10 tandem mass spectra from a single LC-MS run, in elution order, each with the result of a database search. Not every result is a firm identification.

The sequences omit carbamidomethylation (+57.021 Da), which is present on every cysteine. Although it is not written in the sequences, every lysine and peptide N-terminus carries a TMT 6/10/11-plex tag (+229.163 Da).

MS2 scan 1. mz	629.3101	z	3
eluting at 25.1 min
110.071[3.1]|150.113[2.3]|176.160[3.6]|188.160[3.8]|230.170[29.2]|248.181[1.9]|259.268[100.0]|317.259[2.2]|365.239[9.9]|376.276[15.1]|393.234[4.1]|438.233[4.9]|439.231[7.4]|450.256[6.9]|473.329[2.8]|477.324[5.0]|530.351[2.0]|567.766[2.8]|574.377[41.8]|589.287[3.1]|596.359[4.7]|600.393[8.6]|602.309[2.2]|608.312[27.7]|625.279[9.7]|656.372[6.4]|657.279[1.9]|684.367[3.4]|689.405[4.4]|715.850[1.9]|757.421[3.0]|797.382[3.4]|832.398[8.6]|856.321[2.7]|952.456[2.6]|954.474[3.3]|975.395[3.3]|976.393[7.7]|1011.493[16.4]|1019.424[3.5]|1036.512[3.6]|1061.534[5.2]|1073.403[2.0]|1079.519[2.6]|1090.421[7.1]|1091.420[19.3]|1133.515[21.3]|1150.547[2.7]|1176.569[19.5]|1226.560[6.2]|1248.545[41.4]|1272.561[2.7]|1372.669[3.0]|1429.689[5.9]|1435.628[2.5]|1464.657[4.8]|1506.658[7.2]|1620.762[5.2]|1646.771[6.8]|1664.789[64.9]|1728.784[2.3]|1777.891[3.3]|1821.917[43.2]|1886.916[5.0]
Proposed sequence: YGPHTM(ox)AGDDPTK plus a sodium ion in place of a proton (+21.982 Da), site not determined [low, 40%]
Identified fragments: 110.071 [Imm-H], 230.170 [whole tag], 365.239 [a1], 376.276 [y1], 393.234 [b1], 450.256 [b2], 477.324 [y2], 574.377 [y3], 656.372 [a4], 684.367 [b4], 689.405 [y4], 954.474 [y7], 1133.515 [b9-64], 1248.545 [b10-64], 1372.669 [y11-64], 1429.689 [y12-64]

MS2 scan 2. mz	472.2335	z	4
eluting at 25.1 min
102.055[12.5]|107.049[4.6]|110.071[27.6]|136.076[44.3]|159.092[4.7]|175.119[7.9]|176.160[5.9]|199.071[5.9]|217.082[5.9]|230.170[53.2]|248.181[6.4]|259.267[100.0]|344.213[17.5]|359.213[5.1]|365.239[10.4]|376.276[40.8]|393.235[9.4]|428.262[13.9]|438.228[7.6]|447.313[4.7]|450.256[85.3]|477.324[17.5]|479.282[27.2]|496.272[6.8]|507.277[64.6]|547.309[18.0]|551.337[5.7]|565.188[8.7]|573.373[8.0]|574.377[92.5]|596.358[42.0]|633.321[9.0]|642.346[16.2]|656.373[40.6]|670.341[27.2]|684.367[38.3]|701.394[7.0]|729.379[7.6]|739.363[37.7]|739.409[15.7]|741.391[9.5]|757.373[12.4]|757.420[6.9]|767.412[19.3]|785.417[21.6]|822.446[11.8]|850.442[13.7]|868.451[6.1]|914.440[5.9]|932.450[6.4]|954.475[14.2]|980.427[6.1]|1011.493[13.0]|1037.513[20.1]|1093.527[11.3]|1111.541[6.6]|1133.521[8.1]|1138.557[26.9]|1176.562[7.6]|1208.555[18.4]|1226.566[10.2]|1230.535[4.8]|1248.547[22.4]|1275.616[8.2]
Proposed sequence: YGPHTM(ox)AGDDPTK plus a sodium ion in place of a proton (+21.982 Da), site not determined [high, 90%]
Identified fragments: 110.071 [Imm-H], 136.076 [Imm-Y], 230.170 [whole tag], 365.239 [a1], 376.276 [y1], 393.235 [b1], 450.256 [b2], 477.324 [y2], 547.309 [b3], 574.377 [y3], 656.373 [a4], 684.367 [b4], 757.420 [a5], 767.412 [b5-18], 785.417 [b5], 868.451 [b6-64], 914.440 [b6-18], 932.450 [b6], 954.475 [y7], 1037.513 [y8-64], 1111.541 [b9-64], 1138.557 [y9-64], 1248.547 [b10-64], 1275.616 [y10-64]

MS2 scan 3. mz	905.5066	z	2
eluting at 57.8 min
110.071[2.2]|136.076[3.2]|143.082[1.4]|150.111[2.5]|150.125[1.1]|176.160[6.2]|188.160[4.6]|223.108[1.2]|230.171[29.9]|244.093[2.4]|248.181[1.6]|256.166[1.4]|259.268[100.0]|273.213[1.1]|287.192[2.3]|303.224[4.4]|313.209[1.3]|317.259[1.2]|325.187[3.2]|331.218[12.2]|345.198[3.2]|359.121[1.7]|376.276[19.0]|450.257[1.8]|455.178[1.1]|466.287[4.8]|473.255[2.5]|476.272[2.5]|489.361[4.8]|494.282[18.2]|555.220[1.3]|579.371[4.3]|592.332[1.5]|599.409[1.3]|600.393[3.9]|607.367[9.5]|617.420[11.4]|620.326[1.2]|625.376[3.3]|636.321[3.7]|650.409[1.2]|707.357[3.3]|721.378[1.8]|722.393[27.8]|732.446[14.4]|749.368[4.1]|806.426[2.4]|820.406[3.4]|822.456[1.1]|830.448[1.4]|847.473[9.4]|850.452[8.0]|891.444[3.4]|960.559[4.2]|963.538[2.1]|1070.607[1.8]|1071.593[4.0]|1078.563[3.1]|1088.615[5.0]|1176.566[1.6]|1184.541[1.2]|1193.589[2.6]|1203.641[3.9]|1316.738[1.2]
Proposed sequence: TYIN(deam)QLN(deam)DQIK [very high, 99%]
Order taken from the database: none
Identified fragments: 136.076 [Imm-Y], 230.171 [whole tag], 244.093 [N(deam)Q internal], 303.224 [a1], 331.218 [b1], 359.121 [N(deam)DQ internal], 376.276 [y1], 466.287 [a2], 476.272 [b2-18], 489.361 [y2], 494.282 [b2], 579.371 [a3], 599.409 [y3-18], 600.393 [y3-17], 607.367 [b3], 617.420 [y3], 722.393 [b4], 732.446 [y4], 822.456 [a5], 830.448 [y5-17], 847.473 [y5], 850.452 [b5], 960.559 [y6], 963.538 [b6], 1070.607 [y7-18], 1071.593 [y7-17], 1078.563 [b7], 1088.615 [y7], 1176.566 [b8-17], 1193.589 [b8], 1203.641 [y8], 1316.738 [y9]

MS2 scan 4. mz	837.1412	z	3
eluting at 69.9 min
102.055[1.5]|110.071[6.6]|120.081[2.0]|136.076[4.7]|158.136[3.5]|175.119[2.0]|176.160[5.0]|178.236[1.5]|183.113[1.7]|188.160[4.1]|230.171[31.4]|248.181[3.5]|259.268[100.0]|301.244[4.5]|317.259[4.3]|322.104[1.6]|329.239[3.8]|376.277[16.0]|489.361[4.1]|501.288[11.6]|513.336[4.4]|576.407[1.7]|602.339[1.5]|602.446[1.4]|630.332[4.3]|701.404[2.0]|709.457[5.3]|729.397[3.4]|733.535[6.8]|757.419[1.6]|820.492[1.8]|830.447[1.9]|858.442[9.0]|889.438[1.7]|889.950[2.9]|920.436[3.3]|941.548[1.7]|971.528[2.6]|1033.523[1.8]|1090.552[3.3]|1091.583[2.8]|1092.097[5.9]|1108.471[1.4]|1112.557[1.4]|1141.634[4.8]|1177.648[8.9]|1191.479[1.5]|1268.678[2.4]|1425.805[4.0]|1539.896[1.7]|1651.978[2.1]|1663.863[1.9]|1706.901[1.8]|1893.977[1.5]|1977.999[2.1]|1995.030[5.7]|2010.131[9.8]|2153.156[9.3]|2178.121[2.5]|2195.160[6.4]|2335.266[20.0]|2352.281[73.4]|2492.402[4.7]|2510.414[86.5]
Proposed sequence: VGDEVEIIGLQEENKK plus a sodium ion in place of a proton (+21.982 Da), site not determined [low, 40%]
Identified fragments: 102.055 [Imm-E], 230.171 [whole tag], 301.244 [a1], 329.239 [b1], 376.277 [y1], 501.288 [b3], 602.339 [a4], 630.332 [b4], 701.404 [a5], 729.397 [b5], 733.535 [y2], 830.447 [a6], 858.442 [b6], 971.528 [b7], 1141.634 [b9], 1425.805 [y8], 1651.978 [y10]

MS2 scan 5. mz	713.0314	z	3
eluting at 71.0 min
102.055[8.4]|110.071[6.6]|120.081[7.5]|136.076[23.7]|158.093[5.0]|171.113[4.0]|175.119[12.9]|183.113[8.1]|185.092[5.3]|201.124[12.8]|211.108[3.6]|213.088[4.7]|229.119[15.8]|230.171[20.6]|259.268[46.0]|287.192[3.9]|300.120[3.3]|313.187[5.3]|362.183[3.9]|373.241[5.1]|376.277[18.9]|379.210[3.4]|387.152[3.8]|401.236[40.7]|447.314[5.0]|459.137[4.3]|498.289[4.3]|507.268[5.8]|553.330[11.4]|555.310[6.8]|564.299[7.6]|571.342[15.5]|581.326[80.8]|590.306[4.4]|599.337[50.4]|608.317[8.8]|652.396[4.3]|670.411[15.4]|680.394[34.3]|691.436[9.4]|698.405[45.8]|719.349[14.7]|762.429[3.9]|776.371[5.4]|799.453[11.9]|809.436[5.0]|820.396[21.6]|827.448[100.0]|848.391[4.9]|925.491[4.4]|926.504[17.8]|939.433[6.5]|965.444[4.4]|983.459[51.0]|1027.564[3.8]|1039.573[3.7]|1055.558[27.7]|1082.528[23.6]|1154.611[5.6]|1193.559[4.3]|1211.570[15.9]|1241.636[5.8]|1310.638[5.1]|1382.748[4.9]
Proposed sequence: GNPTVEVEVYTE(-h2o)TGAFGR [moderate, 70%] or GNPTVEVEVYTET(-h2o)GAFGR [very low, 10%] or GNPTVEVEVYT(-h2o)ETGAFGR [very low, 10%]
The peaks do not settle the modification site.
Identified fragments (top candidate): 102.055 [Imm-E], 120.081 [Imm-F], 136.076 [Imm-Y], 158.093 [y1-17], 175.119 [y1], 183.113 [TV-18 internal], 185.092 [TE(-h2o)-28 internal], 201.124 [TV internal], 211.108 [VE-18 internal], 213.088 [TE(-h2o) internal], 229.119 [VE internal], 230.171 [whole tag], 287.192 [b1], 362.183 [y3-17], 373.241 [a2], 379.210 [y3], 401.236 [b2], 498.289 [b3], 507.268 [y5], 571.342 [a4], 581.326 [b4-18], 590.306 [y6-18], 599.337 [b4], 608.317 [y6], 670.411 [a5], 680.394 [b5-18], 698.405 [b5], 719.349 [y7], 799.453 [a6], 809.436 [b6-18], 820.396 [y8], 827.448 [b6], 965.444 [y9-18], 983.459 [y9], 1027.564 [a8], 1055.558 [b8], 1082.528 [y10], 1193.559 [y11-18], 1211.570 [y11], 1310.638 [y12]

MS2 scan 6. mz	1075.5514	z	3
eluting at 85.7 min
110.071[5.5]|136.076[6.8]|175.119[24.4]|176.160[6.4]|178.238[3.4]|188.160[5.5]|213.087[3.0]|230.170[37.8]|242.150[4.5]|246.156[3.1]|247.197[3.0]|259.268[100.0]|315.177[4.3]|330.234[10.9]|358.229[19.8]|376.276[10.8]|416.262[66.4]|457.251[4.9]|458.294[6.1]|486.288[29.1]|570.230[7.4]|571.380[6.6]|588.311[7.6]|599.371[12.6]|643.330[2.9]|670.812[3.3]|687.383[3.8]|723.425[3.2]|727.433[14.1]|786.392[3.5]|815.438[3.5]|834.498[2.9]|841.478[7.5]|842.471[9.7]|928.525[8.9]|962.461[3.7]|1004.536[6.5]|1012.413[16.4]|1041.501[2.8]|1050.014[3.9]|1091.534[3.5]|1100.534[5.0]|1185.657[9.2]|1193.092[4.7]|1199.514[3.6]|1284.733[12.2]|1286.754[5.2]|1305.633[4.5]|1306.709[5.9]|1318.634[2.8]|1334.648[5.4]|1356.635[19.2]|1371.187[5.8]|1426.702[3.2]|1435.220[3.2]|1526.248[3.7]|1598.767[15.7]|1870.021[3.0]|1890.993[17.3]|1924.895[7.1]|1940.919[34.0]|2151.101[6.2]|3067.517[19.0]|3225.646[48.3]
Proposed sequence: QQIQNYQSDIEVQDVGTVIQVGDGIAR with a sodium ion in place of a proton (+21.982 Da) (unlocalised) [high, 90%]
Identified fragments: 136.076 [Imm-Y], 175.119 [y1], 230.170 [whole tag], 242.150 [QI internal], 246.156 [y2], 330.234 [a1], 358.229 [b1], 416.262 [y4], 458.294 [a2], 486.288 [b2], 571.380 [a3], 588.311 [y6], 599.371 [b3], 687.383 [y7], 727.433 [b4], 815.438 [y8], 841.478 [b5], 928.525 [y9], 1004.536 [b6], 1185.657 [y12], 1284.733 [y13], 1334.648 [b9], 1598.767 [b11], 1890.993 [y18], 1940.919 [b14]

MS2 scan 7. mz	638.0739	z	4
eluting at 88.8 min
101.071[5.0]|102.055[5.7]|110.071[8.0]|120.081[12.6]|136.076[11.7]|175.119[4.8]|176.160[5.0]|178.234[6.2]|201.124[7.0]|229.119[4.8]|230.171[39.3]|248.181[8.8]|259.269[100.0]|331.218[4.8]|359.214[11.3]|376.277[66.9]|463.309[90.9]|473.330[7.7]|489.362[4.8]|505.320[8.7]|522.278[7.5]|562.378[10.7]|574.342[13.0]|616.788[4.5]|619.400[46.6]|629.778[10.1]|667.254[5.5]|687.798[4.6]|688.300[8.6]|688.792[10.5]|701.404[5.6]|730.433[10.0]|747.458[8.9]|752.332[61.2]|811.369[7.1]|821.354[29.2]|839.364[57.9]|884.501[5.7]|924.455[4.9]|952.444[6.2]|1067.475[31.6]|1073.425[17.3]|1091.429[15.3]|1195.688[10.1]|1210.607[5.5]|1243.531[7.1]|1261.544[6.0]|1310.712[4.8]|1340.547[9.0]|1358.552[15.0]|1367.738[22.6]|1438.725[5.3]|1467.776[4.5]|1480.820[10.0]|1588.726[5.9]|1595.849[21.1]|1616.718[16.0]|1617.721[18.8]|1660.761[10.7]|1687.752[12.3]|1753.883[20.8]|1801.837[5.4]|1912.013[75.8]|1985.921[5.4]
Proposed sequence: EYDDSIDLGDIEALQGVSK and an aluminium ion in place of three protons (+23.958 Da), position not fixed by the fragments [high, 90%]
Identified fragments: 101.071 [Imm-Q], 102.055 [Imm-E], 136.076 [Imm-Y], 201.124 [SI internal], 229.119 [DI internal], 230.171 [whole tag], 331.218 [a1], 359.214 [b1], 376.277 [y1], 463.309 [y2], 522.278 [b2], 562.378 [y3], 619.400 [y4], 730.433 [y5-17], 747.458 [y5], 752.332 [b4], 811.369 [a5], 821.354 [b5-18], 839.364 [b5], 924.455 [a6], 952.444 [b6], 1073.425 [b7-18], 1091.429 [b7], 1243.531 [b9-18], 1261.544 [b9], 1358.552 [b10-18]

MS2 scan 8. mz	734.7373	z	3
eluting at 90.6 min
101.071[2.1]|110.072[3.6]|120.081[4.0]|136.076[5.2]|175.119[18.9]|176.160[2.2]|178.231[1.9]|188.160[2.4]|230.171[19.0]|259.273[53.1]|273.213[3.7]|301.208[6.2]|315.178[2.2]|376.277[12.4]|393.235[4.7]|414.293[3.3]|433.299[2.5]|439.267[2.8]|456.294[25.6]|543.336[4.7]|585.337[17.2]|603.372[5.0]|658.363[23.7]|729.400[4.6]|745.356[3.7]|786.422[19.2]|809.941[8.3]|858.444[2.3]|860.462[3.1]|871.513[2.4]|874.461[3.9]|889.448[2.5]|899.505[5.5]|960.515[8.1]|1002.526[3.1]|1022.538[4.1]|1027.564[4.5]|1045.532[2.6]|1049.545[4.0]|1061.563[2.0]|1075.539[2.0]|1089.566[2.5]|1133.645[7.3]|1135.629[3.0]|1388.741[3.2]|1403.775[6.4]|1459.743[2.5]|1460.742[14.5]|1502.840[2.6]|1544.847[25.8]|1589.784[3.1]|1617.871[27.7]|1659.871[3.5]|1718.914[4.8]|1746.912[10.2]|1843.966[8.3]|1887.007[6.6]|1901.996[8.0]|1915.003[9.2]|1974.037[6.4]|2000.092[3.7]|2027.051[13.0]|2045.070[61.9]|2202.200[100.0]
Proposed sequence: unknown

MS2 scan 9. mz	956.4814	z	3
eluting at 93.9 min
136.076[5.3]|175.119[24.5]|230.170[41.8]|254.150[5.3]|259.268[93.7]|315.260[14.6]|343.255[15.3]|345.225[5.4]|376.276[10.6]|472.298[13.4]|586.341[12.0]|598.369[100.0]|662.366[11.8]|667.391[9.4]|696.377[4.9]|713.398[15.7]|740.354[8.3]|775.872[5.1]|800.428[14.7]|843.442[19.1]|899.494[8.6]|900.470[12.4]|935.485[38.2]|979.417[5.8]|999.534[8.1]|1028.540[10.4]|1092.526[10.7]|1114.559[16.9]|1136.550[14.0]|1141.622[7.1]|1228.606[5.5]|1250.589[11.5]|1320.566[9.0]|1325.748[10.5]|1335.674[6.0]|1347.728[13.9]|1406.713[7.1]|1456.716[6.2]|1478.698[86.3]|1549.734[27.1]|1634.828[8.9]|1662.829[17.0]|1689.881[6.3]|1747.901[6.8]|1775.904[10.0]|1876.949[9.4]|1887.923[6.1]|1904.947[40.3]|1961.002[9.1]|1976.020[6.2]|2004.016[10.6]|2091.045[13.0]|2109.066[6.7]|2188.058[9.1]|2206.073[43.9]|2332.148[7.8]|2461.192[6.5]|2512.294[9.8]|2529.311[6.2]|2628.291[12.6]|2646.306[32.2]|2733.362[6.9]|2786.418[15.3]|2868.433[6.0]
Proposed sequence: IENQEGVDNIDAILEVSDGLM(ox)VAR plus a sodium ion in place of a proton (+21.982 Da), site not determined [high, 90%]
Identified fragments: 175.119 [y1], 230.170 [whole tag], 315.260 [a1], 343.255 [b1], 345.225 [y3], 472.298 [b2], 586.341 [b3], 598.369 [y6-64], 662.366 [y6], 713.398 [y7-64], 800.428 [y15-18^2], 843.442 [b5], 899.494 [y9-64], 900.470 [b6], 999.534 [b7], 1028.540 [y10-64], 1136.550 [b8], 1141.622 [y11-64], 1250.589 [b9], 1325.748 [y13-64], 1478.698 [b11], 1549.734 [b12], 1634.828 [a13], 1662.829 [b13], 1747.901 [a14], 1775.904 [b14], 1876.949 [a15], 1887.923 [b15-17], 1904.947 [b15], 1961.002 [y19-64], 1976.020 [a16], 2004.016 [b16], 2091.045 [b17], 2188.058 [b18-18], 2206.073 [b18], 2332.148 [y22-64], 2461.192 [y23-64]

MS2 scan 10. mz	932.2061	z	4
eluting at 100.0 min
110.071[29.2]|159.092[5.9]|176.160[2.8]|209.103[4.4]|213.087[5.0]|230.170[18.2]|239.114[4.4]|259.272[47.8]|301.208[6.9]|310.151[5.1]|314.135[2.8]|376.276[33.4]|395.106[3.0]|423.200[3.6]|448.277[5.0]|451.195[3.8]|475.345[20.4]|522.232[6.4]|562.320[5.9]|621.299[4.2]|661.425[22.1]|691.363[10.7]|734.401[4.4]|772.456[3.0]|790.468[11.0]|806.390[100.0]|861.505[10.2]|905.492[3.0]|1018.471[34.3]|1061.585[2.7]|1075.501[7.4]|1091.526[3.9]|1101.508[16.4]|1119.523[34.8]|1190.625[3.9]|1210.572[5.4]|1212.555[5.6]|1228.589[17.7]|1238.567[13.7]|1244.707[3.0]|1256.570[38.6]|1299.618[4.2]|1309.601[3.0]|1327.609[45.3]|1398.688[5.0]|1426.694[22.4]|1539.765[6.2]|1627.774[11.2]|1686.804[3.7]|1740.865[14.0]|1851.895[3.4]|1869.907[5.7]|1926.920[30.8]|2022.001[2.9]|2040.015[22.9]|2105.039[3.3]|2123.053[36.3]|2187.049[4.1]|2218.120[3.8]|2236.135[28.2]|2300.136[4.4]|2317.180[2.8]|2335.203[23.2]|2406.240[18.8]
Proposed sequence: AFNEDPDTHAVIM(ox)IGEIGGTAEEEAAEWVK plus a sodium ion in place of a proton (+21.982 Da), site not determined [high, 90%]
Identified fragments: 110.071 [Imm-H], 159.092 [Imm-W], 209.103 [HA internal], 213.087 [DP internal], 230.170 [whole tag], 239.114 [TH internal], 301.208 [b1], 310.151 [THA internal], 314.135 [PDT internal], 376.276 [y1], 448.277 [b2], 451.195 [PDTH internal], 475.345 [y2], 522.232 [PDTHA internal], 562.320 [b3], 621.299 [PDTHAV internal], 661.425 [y3], 691.363 [b4], 772.456 [y4-18], 790.468 [y4], 806.390 [b5], 861.505 [y5], 1018.471 [b7], 1061.585 [y7], 1091.526 [a8], 1101.508 [b8-18], 1119.523 [b8], 1190.625 [y8], 1228.589 [a9], 1238.567 [b9-18], 1256.570 [b9], 1299.618 [a10], 1309.601 [b10-18], 1327.609 [b10], 1398.688 [a11], 1426.694 [b11], 1539.765 [b12], 1627.774 [y13], 1686.804 [b13], 1740.865 [y14], 1851.895 [y15-18], 1869.907 [y15], 1926.920 [y16], 2022.001 [y17-18], 2040.015 [y17], 2123.053 [y18-64], 2187.049 [y18], 2236.135 [y19-64], 2300.136 [y19], 2335.203 [y20-64], 2406.240 [y21-64]

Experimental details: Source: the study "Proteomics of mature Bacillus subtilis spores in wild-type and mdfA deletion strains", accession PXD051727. The sample analysed here came from Bacillus subtilis PY79. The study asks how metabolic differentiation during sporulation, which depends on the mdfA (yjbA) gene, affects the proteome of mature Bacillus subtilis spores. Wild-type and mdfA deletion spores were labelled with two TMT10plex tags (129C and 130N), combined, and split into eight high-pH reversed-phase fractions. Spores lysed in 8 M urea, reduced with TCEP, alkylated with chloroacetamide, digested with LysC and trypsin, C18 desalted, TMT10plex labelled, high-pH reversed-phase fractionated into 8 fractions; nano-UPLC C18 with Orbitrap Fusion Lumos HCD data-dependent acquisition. Conditions of this sample: strain: PY79; material: mature spores; extract: high pH reversed-phase peptide fraction; fraction: 2. Digestion was done with trypsin.